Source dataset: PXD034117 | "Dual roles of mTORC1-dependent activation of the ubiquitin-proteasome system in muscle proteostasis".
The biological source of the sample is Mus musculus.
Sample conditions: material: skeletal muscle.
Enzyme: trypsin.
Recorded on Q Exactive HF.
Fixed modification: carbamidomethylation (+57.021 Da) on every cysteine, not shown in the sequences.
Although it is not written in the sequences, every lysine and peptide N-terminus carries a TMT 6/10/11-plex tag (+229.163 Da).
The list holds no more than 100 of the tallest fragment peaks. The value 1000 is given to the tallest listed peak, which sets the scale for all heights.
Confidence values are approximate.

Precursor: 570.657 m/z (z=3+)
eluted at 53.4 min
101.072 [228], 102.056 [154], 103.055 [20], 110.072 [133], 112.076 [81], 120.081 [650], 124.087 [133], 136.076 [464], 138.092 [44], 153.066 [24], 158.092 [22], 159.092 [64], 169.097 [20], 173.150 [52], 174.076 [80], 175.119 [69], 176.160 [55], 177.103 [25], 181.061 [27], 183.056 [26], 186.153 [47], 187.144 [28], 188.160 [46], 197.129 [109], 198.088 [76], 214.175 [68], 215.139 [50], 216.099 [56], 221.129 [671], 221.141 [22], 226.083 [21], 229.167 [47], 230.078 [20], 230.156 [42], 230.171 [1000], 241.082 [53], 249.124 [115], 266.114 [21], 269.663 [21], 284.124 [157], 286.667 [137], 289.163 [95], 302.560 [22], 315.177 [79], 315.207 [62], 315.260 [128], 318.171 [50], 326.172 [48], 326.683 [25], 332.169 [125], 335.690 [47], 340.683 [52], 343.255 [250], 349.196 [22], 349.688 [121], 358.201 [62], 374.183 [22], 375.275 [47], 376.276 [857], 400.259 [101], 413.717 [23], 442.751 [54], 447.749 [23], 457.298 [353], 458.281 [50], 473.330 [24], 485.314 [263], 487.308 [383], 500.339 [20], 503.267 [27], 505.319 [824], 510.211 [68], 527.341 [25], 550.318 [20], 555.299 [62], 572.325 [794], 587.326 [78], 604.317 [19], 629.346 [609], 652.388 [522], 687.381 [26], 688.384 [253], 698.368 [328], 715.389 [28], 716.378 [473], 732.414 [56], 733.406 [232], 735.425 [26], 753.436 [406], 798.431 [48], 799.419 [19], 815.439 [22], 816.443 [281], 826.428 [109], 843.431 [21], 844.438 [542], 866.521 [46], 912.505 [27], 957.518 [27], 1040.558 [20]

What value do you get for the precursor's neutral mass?
The expression (m/z − 1.00728) × 3 evaluates to 1708.949 Da.

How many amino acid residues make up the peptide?
The peptide has 11 residues.

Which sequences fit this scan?
LNDGSQITFEK
ID confidence: 0.99

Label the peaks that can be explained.
101.072: Q immonium | 102.056: E immonium | 120.081: F immonium | 187.144: int(IT-CO) | 197.129: int(IT-H2O) | 198.088: int(SQ-H2O) | 215.139: int(IT) | 216.099: int(SQ) | 221.129: int(TF-CO) | 230.078: int(ND) | 230.171: whole tag | 249.124: int(TF) | 315.260: a1 | 343.255: b1 | 376.276: y1 | 457.298: b2 | 487.308: y2-H2O | 505.319: y2 | 555.299: b3-NH3 | 572.325: b3 | 629.346: b4 | 652.388: y3 | 688.384: a5 | 698.368: b5-H2O | 716.378: b5 | 735.425: y4-H2O | 753.436: y4 | 816.443: a6 | 826.428: b6-H2O | 844.438: b6 | 866.521: y5 | 957.518: b7 | 1040.558: b8-H2O